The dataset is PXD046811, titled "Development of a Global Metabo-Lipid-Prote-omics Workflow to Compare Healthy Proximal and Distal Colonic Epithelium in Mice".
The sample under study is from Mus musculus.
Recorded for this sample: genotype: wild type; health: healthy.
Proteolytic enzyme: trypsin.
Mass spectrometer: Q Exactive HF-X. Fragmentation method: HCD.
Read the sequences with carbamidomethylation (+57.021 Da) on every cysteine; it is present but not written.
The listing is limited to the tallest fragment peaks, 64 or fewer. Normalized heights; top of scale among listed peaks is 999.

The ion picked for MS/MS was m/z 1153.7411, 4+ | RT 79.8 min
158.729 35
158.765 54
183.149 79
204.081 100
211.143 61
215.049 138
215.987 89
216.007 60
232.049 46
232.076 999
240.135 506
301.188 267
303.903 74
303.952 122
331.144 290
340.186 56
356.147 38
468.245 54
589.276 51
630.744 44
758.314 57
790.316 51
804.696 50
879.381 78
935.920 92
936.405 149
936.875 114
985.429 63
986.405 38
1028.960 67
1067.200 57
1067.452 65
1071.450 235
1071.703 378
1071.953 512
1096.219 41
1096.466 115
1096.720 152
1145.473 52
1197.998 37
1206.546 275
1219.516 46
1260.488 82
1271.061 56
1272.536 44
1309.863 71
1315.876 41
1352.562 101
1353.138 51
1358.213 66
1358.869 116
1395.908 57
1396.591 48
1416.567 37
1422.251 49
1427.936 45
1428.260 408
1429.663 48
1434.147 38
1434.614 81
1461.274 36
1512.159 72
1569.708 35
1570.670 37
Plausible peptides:
1. ACVPIEQCGCYHNGVYYEPEESVLIENCQQHCVCQPGK (0.90)
Mods: only the fixed ones | Chemical formula: C193H291N55O65S6 | Error: -2.8 ppm | Explained intensity: 38% | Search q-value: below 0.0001 | From protein: Mucin-2 (Fcgbp, E9Q9C6) | Protein positions: 1158-1195 | Taxon: Mus musculus | Precursor neutral mass: 4610.935 Da | Order not fixed by the main ion series: A1-C2, P4-N13, G14-V15, P19-E21, S22-V23, I25-E26, N27-Q30, H31-V33, C34-Q35, P36-K38
Annotated peaks: 204.081 = a2+, 232.076 = b2+, 301.188 = y3+, 331.144 = b3+, 340.186 = internal PIE, 356.147 = internal EPE, 468.245 = internal PIEQ, 589.276 = y5+, 758.314 = y12++, 804.696 = y20+++, 879.381 = y14++, 935.920 = y15++, 985.429 = y8+, 1028.960 = y17++, 1096.466 = y9-NH3+, 1206.546 = y20++, 1271.061 = y21++, 1427.936 = y35+++, 1434.147 = y23++, 1512.159 = y25++